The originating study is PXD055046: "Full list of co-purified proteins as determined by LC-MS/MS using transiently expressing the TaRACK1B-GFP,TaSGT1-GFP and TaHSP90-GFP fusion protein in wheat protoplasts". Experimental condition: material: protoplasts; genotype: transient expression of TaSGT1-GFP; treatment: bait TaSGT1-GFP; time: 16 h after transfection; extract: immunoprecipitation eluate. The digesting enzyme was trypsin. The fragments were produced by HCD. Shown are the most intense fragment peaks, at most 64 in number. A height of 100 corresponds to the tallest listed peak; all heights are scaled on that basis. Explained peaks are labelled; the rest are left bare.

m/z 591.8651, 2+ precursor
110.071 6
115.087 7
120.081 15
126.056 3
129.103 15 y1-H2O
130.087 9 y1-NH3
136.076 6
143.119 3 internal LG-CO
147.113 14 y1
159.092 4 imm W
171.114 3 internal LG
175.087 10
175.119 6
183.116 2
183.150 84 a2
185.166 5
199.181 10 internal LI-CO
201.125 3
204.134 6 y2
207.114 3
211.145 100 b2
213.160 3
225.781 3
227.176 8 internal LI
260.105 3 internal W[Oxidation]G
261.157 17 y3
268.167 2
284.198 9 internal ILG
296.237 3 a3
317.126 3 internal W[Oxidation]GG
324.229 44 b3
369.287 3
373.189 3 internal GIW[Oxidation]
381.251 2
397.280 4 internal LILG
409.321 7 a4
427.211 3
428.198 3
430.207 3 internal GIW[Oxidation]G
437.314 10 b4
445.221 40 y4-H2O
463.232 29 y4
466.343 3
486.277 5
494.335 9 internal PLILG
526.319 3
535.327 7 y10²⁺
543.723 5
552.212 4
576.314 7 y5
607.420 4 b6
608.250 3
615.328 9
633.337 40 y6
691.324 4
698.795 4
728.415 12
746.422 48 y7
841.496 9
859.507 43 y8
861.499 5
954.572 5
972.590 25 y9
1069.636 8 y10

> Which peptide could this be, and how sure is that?
IPLILGIW[Oxidation]GGK
Estimated probability: 90%
Not ruled out: none found